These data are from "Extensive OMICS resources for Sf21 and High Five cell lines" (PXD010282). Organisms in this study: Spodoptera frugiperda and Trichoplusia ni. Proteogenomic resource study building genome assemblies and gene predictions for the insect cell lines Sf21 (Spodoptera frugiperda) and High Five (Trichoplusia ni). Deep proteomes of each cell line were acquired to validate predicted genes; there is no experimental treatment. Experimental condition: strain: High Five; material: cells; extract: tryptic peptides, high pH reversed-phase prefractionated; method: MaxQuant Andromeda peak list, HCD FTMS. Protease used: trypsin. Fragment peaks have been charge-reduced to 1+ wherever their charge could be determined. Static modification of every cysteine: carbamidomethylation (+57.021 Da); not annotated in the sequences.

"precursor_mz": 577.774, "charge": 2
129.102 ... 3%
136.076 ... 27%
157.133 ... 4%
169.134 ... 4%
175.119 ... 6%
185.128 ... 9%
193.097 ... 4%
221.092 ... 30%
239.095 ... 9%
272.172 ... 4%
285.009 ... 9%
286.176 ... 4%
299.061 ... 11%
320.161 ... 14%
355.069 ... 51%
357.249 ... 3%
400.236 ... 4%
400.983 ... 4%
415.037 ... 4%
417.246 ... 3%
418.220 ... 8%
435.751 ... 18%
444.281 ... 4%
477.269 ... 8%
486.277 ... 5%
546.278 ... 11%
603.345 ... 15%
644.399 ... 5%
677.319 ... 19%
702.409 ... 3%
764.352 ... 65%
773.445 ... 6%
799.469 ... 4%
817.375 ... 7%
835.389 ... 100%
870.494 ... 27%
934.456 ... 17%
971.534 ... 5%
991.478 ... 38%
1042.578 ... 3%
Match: YGVASMQGWR - almost certain
Chemical formula: C51H75N15O14S; Share of listed intensity explained: 60%; Backbone bonds with an ion: 8 of 9; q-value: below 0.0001; Precursor neutral mass: 1153.533 Da
Assigned peaks: 835.389 is y7 | 764.352 is y6 | 991.478 is y9 | 221.092 is b2 | 136.076 is immonium Y | 677.319 is y5 | 934.456 is y8 | 320.161 is b3 | 546.278 is y4 | 418.220 is y3 | 817.375 is y7-H2O | 175.119 is y1 | 193.097 is a2